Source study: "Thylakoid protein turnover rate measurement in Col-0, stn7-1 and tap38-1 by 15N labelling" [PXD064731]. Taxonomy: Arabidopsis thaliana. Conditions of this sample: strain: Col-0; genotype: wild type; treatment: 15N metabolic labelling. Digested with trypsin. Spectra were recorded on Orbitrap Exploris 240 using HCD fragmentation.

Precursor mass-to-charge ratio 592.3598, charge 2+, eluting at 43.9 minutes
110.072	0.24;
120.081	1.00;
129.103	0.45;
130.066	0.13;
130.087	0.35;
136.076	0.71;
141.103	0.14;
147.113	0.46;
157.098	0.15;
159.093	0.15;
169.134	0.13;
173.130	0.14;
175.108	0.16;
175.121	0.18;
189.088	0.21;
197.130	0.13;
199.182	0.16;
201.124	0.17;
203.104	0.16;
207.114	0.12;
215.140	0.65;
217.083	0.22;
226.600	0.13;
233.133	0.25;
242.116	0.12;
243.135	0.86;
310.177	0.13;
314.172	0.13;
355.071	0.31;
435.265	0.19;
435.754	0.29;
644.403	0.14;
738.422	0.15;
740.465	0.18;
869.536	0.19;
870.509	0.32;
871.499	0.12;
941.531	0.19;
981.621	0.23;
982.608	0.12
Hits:
1. TTGALINVLGPK - 0.90
Monoisotopic mass: 1182.6972 Da
Precursor mass error: +6.6 ppm
Backbone bonds with an ion: 3 of 11
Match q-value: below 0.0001
Neutral mass: 1182.705 Da
Labelled peaks: y1 = 147.113; y7 = 740.465; y10 = 981.621; b2 = 203.104; y1-H2O = 129.103; y1-NH3 = 130.087; b3-H2O = 242.116; a2 = 175.108